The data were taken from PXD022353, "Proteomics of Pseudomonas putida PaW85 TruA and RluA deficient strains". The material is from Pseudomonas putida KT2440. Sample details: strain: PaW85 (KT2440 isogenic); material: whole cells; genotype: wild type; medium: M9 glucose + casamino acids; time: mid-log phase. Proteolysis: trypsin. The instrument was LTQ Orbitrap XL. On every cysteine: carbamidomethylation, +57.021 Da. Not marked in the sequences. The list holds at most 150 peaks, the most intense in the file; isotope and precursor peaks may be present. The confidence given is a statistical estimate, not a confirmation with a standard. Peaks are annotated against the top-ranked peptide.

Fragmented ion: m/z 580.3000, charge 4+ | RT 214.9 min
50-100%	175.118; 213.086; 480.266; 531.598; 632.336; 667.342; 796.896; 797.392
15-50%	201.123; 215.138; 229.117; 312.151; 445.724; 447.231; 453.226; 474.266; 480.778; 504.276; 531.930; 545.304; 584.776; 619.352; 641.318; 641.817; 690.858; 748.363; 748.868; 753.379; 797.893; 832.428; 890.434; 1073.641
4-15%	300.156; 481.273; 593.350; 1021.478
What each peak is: 175.12 y1+ +R, 480.27 y4+ +PAH, 593.35 y5+ +L, 753.38 y6+ +C, 890.43 y7+ +H, 445.72 y7++, 1021.48 y8+ +M, 584.78 y9++ +F, 641.32 y10++ +L, 690.86 y11++ +V, 748.36 y12++ +D, 796.90 y13++ +P, 531.60 y13+++, 215.14 a2+, 201.12 int. LD-CO, 213.09 int. PD, 229.12 int. LD, 300.16 int. DLA, 312.15 int. PDV, 481.27 y4+ M+1, 531.93 y13+++ M+1, 641.82 y10++ M+1, 748.87 y12++ M+1, 797.39 y13++ M+1, 797.89 y13++ M+2
Best candidate: ELLDLAAPDVLFMHCLPAHR
Conf.: 99%
Calculated mass: 2317.1711 Da | Error: -0.1 ppm | Intensity explained: 76% | Bond coverage: 11 of 19 | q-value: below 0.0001 | Protein match: Ornithine carbamoyltransferase (argF, Q88NX4) | Residues: 245-264 | Species: Pseudomonas putida | Precursor neutral mass: 2317.171 Da | Residues whose order the peaks leave open: E1-A7, P17-H19